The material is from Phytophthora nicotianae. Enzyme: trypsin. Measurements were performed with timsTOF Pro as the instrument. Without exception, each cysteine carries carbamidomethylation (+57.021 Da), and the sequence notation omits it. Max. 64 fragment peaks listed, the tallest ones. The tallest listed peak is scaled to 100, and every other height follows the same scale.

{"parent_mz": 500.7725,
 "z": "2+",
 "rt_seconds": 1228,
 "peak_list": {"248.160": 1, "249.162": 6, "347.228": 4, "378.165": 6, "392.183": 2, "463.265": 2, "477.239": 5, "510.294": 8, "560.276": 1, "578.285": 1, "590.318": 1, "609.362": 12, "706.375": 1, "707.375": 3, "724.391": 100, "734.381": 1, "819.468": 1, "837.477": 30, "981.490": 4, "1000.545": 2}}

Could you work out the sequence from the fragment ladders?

The precursor, m/z 500.7725 with charge state 2+, has neutral mass 999.530 Da.

y series, read from the C-terminus, beginning at water plus a proton (19.018):
y2 248.160: +229.142 = maybe K + T; order not shown
y3 347.228: +99.068 = V
y4 510.294: +163.066 = Y
y5 609.362: +99.068 = V
y6 724.391: +115.029 = D
y7 837.477: +113.086 = L/I
Remaining mass between the last y ion and MH+: 163.06 = Y

That gives YLDVYV<gap 229.142>; these steps do not settle the rest. Any L could be I.

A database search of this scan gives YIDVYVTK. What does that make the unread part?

229.142 Da is TK, whose residues add up to 229.143.
Whole peptide: calculated 999.528 Da, measured 999.530.

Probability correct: 99%
Fragment ions: 248.160 is y_2; 347.228 is y_3; 510.294 is y_4; 609.362 is y_5; 724.391 is y_6; 837.477 is y_7; 392.183 is b_3; 706.375 is y_6-H2O; 819.468 is y_7-H2O; 249.162 is a_2; 1000.545 is precursor; 378.165 is internal-DVY; 477.239 is internal-DVYV